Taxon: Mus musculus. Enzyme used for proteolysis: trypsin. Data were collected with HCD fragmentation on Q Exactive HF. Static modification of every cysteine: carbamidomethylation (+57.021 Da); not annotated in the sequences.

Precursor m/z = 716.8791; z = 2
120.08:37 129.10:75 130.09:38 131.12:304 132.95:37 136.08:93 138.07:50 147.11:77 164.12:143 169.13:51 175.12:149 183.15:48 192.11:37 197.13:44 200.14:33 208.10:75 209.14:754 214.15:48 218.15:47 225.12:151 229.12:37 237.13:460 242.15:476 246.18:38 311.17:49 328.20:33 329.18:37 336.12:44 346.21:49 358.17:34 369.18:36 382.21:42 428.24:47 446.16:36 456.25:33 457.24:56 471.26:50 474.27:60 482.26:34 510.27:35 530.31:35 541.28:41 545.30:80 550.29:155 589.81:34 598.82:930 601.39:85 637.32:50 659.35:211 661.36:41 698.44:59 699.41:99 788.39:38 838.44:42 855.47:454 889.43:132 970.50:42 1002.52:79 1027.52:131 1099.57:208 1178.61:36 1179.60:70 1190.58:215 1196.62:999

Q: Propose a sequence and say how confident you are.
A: HVPPLTEEQLNR [firm, 99%]

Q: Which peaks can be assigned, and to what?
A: y1 (175.12), y4 (530.31), y5 (659.35), y6 (788.39), y7 (889.43), y8 (1002.52), y9 (1099.57), y9^2 (550.29), y10 (1196.62), y10^2 (598.82), b2 (237.13), y9-18^2 (541.28), y10-18 (1178.61), y10-17 (1179.60), y10-18^2 (589.81), a2 (209.14), internal VP-28 (169.13), internal VP (197.13), internal QL-28 (214.15), internal QL (242.15)